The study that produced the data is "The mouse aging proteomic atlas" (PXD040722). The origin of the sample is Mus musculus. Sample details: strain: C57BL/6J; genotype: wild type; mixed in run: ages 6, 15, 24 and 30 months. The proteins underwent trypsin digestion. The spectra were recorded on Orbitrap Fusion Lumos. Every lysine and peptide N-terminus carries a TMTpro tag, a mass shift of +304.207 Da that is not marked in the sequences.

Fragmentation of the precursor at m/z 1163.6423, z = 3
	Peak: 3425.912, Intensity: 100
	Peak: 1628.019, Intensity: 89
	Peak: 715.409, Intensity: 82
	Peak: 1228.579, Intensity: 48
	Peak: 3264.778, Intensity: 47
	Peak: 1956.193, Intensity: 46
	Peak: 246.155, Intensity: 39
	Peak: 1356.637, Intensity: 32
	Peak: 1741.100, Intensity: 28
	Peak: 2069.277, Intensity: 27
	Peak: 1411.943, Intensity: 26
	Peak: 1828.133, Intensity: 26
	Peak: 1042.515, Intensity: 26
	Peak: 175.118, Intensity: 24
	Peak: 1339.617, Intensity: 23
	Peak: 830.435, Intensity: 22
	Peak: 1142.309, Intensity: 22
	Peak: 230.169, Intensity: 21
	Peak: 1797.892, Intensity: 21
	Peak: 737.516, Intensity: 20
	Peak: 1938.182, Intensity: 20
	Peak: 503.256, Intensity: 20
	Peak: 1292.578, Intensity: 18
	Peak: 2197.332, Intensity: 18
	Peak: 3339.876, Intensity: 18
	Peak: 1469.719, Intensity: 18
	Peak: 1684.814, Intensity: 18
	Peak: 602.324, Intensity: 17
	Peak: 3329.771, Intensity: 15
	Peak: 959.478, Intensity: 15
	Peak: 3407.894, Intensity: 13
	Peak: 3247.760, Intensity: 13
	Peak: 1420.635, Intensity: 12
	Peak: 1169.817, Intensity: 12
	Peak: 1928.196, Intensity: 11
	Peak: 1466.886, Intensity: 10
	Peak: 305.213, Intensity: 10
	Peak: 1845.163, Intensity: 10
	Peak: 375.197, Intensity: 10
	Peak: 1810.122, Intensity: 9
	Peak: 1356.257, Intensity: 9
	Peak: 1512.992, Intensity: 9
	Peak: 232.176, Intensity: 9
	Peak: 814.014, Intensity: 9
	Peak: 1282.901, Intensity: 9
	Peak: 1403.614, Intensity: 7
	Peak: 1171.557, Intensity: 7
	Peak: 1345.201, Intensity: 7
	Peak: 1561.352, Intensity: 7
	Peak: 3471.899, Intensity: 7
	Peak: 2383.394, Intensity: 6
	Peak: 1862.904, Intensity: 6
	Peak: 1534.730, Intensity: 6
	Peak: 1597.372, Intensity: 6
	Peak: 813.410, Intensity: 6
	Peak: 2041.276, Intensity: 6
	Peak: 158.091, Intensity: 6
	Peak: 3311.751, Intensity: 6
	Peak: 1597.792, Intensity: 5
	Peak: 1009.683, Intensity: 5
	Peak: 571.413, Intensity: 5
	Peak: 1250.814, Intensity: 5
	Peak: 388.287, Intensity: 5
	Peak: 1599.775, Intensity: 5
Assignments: {"y1 +R": 175.118, "y2 +A": 246.155, "y3 +E": 375.197, "y4 +Q": 503.256, "y5 +V": 602.324, "y6 +I": 715.409, "y7 +D": 830.435, "y8 +E": 959.478, "y11 +GEM[Oxidation]": 1292.578, "y12 +Q": 1420.635, "b1 +K": 737.516, "b2 +K": 1169.817, "b3 +L": 1282.901, "b4 +E": 1411.943, "b5 +T": 1512.992, "b6 +D": 1628.019, "b7 +I": 1741.100, "b8 +S": 1828.133, "b9 +Q": 1956.193, "b10 +I": 2069.277, "b11 +Q": 2197.332, "b13 +GE": 2383.394, "y1-NH3": 158.091, "y7-NH3": 813.410, "y9-CH4SO": 1042.515, "y10-CH4SO": 1171.557, "y11-CH4SO": 1228.579, "y12-CH4SO": 1356.637, "y12-NH3": 1403.614, "y13-CH4SO": 1469.719, "y15-CH4SO": 1684.814, "y16-CH4SO": 1797.892, "b8-H2O": 1810.122, "b9-H2O": 1938.182, "a9": 1928.196, "a10": 2041.276, "p-CH4SO 3+": 1142.309, "whole tag": 305.213}
First choice: KKLETDISQIQGEM[Oxidation]EDIVQEAR, confident
Elemental formula: C131[13C]21H257N33[15N]6O50S; Theoretical neutral mass: 3487.9014 Da; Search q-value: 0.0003; Measured neutral mass: 3487.905 Da